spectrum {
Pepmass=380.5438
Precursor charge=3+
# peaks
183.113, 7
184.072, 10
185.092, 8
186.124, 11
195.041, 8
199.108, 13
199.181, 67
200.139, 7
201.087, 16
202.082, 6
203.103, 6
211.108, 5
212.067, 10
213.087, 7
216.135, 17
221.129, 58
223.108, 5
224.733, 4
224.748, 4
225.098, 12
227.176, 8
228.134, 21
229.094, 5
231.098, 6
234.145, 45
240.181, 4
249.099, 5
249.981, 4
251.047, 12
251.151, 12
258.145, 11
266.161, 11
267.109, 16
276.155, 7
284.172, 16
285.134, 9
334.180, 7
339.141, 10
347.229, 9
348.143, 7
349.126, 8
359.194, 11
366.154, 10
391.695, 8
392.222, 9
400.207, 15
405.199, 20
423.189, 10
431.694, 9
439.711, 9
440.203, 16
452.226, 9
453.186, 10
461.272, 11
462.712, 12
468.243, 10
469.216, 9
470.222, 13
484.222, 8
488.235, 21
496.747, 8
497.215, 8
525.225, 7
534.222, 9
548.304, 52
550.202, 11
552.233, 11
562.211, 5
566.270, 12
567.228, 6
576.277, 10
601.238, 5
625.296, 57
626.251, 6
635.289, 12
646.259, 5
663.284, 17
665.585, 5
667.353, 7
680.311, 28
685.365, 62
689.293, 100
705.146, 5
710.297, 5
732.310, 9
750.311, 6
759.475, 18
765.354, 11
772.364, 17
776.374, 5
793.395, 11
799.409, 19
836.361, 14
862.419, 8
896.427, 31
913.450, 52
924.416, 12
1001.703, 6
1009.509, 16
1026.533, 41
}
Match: LLNNHSNLSK
Certainty: 0.99
Modified residues: none
Chemical formula: C48H82N16O16
Calculated monoisotopic mass: 1138.6095 Da
Mass error: +0.1 ppm
Bonds covered: 8 of 9
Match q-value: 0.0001
Organism: Saccharomyces cerevisiae
Measured neutral mass: 1138.610 Da
Fragment assignments: 199.181 a2, 685.365 y6, 913.450 y8, 548.304 y5, 234.145 y2, 1026.533 y9, 896.427 y8-NH3, 799.409 y7, 216.135 y2-H2O, 1009.509 y9-NH3, 400.207 y7^2, 793.395 b7, 461.272 y4, 339.141 internal NHS, 453.186 internal NNHS, 366.154 internal NNH, 347.229 y3, 452.226 internal HSNL, 391.695 y7-NH3^2, 227.176 b2, 334.180 y6-H2O^2, 667.353 y6-H2O, 776.374 b7-NH3

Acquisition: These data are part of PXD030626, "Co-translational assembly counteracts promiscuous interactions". Origin (species): Saccharomyces cerevisiae. Sample conditions: material: affinity pull-down eluate. Proteins were cut into peptides with trypsin. Measured on Orbitrap Fusion Lumos. Fragment peaks have been charge-reduced to 1+ wherever their charge could be determined.